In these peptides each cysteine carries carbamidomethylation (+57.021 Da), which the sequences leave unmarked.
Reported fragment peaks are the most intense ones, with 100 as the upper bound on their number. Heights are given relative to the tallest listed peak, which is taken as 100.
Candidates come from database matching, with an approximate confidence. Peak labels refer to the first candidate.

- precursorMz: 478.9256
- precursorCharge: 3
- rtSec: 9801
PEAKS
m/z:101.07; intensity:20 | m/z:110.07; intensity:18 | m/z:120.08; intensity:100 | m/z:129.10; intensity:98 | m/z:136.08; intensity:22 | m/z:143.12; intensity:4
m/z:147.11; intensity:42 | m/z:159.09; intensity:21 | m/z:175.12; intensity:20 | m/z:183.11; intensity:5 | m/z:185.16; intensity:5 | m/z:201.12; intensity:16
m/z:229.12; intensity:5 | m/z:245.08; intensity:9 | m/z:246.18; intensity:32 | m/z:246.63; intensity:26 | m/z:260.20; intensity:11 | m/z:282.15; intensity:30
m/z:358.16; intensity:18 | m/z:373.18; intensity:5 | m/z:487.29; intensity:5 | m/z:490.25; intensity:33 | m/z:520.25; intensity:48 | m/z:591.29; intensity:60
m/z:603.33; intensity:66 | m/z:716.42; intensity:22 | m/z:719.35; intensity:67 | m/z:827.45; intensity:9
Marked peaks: 147.11: y1, 246.18: y2, 490.25: y4, 603.33: y5, 716.42: y6, 373.18: b3, 520.25: b4, 591.29: b5, 719.35: b6, 129.10: y1-H2O, 827.45: y7-NH3, 201.12: int LD-CO, 229.12: int LD, 245.08: int DE, 358.16: int LDE, 101.07: immonium Q, 120.08: immonium F
Suggested sequence: TRDFAQILDEVK
Certainty: confident, 99%
Modifications: none
Elemental formula: C63H103N17O21
Calculated mass: 1433.7514 Da
Precursor error: +2.5 ppm
Bonds covered: 8 of 11
Source protein: Phospho-2-dehydro-3-deoxyheptonate aldolase (aroH, Q88LR3)
Residues: 364-375
Observed mass: 1433.755 Da

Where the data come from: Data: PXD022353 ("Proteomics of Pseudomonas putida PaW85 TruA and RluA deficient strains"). The sample was taken from Pseudomonas putida KT2440. Recorded for this sample: strain: PaW85 (KT2440 isogenic); material: whole cells; genotype: wild type; medium: M9 glucose + casamino acids; time: mid-log phase. Proteolytic enzyme: trypsin. Acquisition was done on LTQ Orbitrap XL.